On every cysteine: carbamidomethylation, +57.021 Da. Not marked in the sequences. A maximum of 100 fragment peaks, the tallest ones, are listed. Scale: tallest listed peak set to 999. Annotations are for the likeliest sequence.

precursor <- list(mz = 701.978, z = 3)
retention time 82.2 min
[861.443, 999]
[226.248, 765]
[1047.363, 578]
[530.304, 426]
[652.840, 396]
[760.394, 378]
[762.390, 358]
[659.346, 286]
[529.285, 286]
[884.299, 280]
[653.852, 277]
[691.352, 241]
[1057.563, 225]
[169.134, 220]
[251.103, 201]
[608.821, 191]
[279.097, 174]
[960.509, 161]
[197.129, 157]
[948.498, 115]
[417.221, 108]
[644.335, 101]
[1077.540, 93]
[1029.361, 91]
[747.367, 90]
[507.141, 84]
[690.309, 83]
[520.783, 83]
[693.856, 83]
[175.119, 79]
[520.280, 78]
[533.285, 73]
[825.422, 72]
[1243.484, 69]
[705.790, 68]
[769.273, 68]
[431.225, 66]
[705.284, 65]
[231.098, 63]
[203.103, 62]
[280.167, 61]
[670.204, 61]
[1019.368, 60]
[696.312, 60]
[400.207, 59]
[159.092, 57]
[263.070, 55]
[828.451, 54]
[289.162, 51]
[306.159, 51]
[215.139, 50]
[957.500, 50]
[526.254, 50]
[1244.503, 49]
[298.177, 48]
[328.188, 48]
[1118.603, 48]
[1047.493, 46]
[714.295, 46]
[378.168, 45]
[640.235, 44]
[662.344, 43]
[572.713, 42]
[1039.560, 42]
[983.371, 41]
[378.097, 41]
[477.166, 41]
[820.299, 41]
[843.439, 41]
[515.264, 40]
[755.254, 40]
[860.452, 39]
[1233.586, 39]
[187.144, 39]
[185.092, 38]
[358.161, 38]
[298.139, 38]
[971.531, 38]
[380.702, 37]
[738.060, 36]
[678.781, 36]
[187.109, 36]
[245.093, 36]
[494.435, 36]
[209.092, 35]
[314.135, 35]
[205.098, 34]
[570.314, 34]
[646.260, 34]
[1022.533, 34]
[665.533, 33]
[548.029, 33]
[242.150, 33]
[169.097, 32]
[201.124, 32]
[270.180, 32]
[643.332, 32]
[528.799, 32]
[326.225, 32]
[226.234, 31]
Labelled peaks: 169.134 [int PV-CO], 175.119 [y1], 185.092 [int TT-H2O], 197.129 [int PV], 201.124 [int VT], 203.103 [int TT], 231.098 [int TE], 242.150 [int LQ], 251.103 [a2], 263.070 [int DM(ox)], 279.097 [b2], 280.167 [int PVT-H2O], 289.162 [y2], 298.177 [int PVT], 378.097 [int DM(ox)D], 378.168 [b3], 380.702 [y6^2], 417.221 [y3], 431.225 [y7^2], 477.166 [int VDM(ox)D], 507.141 [int DM(ox)DE], 520.280 [y9-H2O^2], 520.783 [y9-H2O^2 iso1], 529.285 [y9^2], 530.304 [y4], 640.235 [b5], 659.346 [y5], 755.254 [b6], 760.394 [y6], 820.299 [b7-CH4SO], 843.439 [y7-H2O], 861.443 [y7], 884.299 [b7], 960.509 [y8], 1019.368 [a8], 1029.361 [b8-H2O], 1039.560 [y9-H2O], 1047.363 [b8], 1057.563 [y9], 1243.484 [b10]
Top candidate: N(deam)YVDM(ox)DEYPVTTELQNR [very high]
Modified residues: deamidation on N1 and oxidation on M5 | Molecular formula: C89H134N22O35S | Explained intensity: 55% | Backbone bonds with an ion: 14 of 16 | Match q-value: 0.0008 | Observed mass: 2102.912 Da | Residues whose order the peaks leave open: N1-Y2, D4-M5

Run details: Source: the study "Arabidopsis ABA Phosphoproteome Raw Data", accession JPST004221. The biological material was derived from Arabidopsis thaliana. Experimental condition: strain: Col-0; genotype: wild type; material: root; treatment: abscisic acid (ABA); dose: 50 µM; time: 0 min; extract: phosphopeptide enrichment (HAMMOC). Digestion was done with trypsin. The measurements used Q Exactive as the mass spectrometer and HCD for fragmentation.